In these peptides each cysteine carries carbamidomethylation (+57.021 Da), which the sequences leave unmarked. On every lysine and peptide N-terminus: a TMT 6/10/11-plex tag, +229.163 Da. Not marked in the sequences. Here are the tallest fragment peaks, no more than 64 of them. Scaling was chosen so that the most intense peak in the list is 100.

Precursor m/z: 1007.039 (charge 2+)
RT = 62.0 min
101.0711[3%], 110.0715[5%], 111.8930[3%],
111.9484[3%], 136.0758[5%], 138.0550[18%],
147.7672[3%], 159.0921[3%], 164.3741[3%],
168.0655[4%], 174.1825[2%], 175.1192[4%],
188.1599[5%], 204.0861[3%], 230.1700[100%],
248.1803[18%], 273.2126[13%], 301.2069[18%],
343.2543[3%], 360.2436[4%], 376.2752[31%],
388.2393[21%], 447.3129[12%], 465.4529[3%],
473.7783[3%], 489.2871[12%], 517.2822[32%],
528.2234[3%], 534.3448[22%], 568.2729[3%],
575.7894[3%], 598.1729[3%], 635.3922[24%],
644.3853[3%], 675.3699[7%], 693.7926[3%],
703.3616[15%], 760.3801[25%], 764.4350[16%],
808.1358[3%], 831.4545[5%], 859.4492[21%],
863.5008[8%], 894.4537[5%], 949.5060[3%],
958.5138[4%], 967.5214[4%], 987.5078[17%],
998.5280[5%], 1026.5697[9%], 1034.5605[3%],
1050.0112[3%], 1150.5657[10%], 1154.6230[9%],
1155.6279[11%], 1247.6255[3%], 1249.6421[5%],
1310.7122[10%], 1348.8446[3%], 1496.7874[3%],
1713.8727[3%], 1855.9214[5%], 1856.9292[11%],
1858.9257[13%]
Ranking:
#1 ASEWGVQYVETSAK, 99%
Modified residues: only the fixed ones
Molecular formula: C85[13C]8H143N19[15N]2O28
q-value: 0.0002
From protein: small monomeric GTPase (LOC100704913, I3J6P2)
Residues: 146-159
Species: Oreochromis niloticus
Measured neutral mass: 2012.063 Da
Fragment ions:
230.1700 intact tag
517.2822 b3
376.2752 y1
760.3801 b5
635.3922 y4
534.3448 y3
859.4492 b6
388.2393 b2
301.2069 b1
987.5078 b7
764.4350 y5
703.3616 b4
273.2126 a1
447.3129 y2
489.2871 a3
1155.6279 y8 13C
1310.7122 y10
1150.5657 b8
1154.6230 y8
1026.5697 y7
863.5008 y6
675.3699 a4
831.4545 a6
136.0758 imm Y
998.5280 p-NH3(2+)
1249.6421 b9
360.2436 a2
1496.7874 y11
159.0921 imm W
101.0711 imm Q

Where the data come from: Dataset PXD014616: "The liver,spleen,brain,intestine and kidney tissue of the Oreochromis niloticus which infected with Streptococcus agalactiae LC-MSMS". Sample source (organism): Oreochromis niloticus niloticus. Recorded for this sample: fraction: 10. The protease used was trypsin. The mass spectrometer used was Q Exactive, with HCD as the fragmentation method.